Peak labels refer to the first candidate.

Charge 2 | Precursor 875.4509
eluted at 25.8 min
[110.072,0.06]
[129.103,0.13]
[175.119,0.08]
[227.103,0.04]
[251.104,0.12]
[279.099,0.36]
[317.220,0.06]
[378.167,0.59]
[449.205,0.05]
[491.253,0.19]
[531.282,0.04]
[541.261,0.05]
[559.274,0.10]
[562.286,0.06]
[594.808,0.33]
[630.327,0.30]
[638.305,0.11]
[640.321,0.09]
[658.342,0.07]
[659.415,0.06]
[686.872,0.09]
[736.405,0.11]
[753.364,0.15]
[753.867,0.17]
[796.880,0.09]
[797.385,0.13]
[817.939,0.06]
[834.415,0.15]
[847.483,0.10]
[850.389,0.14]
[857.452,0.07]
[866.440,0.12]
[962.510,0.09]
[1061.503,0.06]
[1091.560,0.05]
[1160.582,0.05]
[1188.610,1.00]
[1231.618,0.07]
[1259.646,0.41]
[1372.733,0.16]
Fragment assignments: 175.119 (y1), 227.103 (int PE), 251.104 (a2), 279.099 (b2), 378.167 (b3), 491.253 (b4), 541.261 (int PEKGE), 562.286 (b5), 594.808 (y10^2), 630.327 (y11^2), 686.872 (y12^2), 736.405 (y13^2), 817.939 (y14^2), 834.415 (y7), 866.440 (precursor-H2O^2), 962.510 (y8), 1091.560 (y9), 1188.610 (y10), 1259.646 (y11), 1372.733 (y12)
Candidate peptides:
1) DYVIAPEKGEQMLTR, 99%
Molecular formula: C76H124N20O25S
Monoisotopic mass: 1748.8767 Da
Mass error: +6.0 ppm
Explained intensity: 71%
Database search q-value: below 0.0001
Protein match: Conserved domain protein (DVU_1073, Q72D56)
Position in protein: 113-127
Order taken from the database: G9-T14

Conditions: The study's record names Nitratidesulfovibrio vulgaris str. Hildenborough and Methanococcus maripaludis S2. Experimental condition: material: whole cells; medium: CCMA medium, anaerobic, 37 °C; time: stationary phase. The digestion used trypsin. Run on Orbitrap Exploris 480, fragmented with HCD.